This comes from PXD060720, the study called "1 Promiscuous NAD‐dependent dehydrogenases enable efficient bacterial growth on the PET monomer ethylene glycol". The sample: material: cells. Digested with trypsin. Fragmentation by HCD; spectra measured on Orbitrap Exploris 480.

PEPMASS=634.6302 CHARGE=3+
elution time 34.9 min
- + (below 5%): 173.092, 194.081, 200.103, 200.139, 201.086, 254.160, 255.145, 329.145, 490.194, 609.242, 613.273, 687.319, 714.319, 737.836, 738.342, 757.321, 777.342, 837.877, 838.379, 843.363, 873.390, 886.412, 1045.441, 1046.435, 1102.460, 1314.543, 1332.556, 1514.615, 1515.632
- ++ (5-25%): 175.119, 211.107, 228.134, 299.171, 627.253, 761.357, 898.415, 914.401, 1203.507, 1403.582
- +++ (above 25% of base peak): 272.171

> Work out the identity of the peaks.
272.17 -> y2+ | 228.13 -> b2+ | 761.36 -> y6+ | 211.11 -> b2-NH3+ | 175.12 -> y1+ | 898.42 -> y7+ | 299.17 -> b3+ | 838.38 -> y15++ isotope | 490.19 -> int. PYND | 255.15 -> y2-NH3+ | 837.88 -> y15++ | 738.34 -> y13++ isotope | 687.32 -> y12++ | 200.14 -> a2+ | 200.10 -> int. QA | 737.84 -> y13++ | 201.09 -> int. AE | 254.16 -> y2-H2O+ | 173.09 -> int. AE-CO | 329.15 -> int. QAE

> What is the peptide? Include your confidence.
{"VQAETGGDFVHPYNDPR": "99%"}